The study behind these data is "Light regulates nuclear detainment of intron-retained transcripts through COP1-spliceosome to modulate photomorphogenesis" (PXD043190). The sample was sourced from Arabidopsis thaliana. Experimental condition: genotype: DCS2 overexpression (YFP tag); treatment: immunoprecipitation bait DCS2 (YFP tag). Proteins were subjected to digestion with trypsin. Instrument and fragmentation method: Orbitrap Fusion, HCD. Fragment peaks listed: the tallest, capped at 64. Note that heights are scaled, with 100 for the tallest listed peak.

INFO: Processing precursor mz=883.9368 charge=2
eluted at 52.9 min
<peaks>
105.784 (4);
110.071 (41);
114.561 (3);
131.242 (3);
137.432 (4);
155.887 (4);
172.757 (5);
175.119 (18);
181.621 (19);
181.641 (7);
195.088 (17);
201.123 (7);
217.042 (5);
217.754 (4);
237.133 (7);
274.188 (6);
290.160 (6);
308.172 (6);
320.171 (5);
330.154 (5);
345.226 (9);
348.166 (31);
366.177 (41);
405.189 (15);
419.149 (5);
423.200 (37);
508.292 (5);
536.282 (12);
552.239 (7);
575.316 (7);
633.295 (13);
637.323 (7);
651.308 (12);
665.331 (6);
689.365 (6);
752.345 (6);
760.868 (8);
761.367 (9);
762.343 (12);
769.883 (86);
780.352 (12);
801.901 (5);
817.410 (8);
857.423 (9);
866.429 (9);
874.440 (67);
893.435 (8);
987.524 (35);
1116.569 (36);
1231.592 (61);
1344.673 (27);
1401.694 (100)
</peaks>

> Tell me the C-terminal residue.
Arginine, R.

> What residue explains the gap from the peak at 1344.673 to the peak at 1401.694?
The gap is 57.021, which matches glycine (G), residue mass 57.021.

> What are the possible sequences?
EVHGLDEIGQNTEAVR [0.99]

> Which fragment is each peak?
Imm-H at 110.07, y1 at 175.12, internal HG at 195.09, a2 at 201.12, internal VH at 237.13, y2 at 274.19, internal HGL at 308.17, y3 at 345.23, b3-H2O at 348.17, b3 at 366.18, b4-H2O at 405.19, b4 at 423.20, a5 at 508.29, b5 at 536.28, y5 at 575.32, b6-H2O at 633.30, b6 at 651.31, y6 at 689.37, y14-H2O²⁺ at 760.87, y14-NH3²⁺ at 761.37, b7-H2O at 762.34, y14²⁺ at 769.88, b7 at 780.35, y7 at 817.41, y8-NH3 at 857.42, y8 at 874.44, b8 at 893.44, y9 at 987.52, y10 at 1116.57, y11 at 1231.59, y12 at 1344.67, y13 at 1401.69

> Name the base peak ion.
m/z 1401.694 is identified as y13, representing the last 13 residues (GLDEIGQNTEAVR), charge 1+.

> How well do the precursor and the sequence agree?
The error is -0.3 ppm, given a calculated m/z of 883.9370.

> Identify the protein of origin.
Nucleolar protein 56 (AT9943_LOCUS4049, A0A7G2E185), residues 1105 to 1120 (other genes whose proteins hold it: 1).

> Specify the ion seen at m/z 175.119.
It is y1 at m/z 175.119: the last residue (R), charge 1+.